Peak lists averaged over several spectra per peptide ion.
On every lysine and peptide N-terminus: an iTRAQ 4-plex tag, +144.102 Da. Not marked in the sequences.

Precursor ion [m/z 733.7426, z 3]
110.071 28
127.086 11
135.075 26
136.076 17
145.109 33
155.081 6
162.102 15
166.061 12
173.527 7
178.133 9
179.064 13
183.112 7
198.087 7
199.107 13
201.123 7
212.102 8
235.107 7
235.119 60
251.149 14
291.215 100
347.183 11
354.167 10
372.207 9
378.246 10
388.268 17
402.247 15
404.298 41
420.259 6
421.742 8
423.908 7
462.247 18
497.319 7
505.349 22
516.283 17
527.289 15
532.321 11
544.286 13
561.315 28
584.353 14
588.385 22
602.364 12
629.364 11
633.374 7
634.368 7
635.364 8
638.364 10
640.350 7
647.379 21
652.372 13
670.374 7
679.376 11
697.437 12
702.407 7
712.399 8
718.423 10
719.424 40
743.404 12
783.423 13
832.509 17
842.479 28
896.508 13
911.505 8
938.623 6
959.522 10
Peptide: HPHLNVPNLHIMM[+15.9949]TLK
Probability: 0.70
Close rivals: HPHLNVPNLHIM[+15.9949]MTLK [0.25]
Localization is not certain.
Fragment matches (top candidate): 291.215: y1, 404.298: y2, 505.349: y3, 783.423: y5, 896.508: y6, 679.376: y10(2+), 959.522: y15(2+), 516.283: b3, 629.364: b4, 743.404: b5, 372.207: b5(2+), 842.479: b6, 421.742: b6(2+), 527.289: b8(2+), 588.385: y4-CH4SO, 634.368: y4-H2O, 719.424: y5-CH4SO, 832.509: y6-CH4SO, 647.379: y10-CH4SO(2+), 670.374: y10-H2O(2+), 462.247: int(PHLN), 561.315: int(PHLNV), 110.071: H immonium, 145.109: intact tag

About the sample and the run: The sample analysed here came from Plasmodium falciparum. Fragmentation = HCD.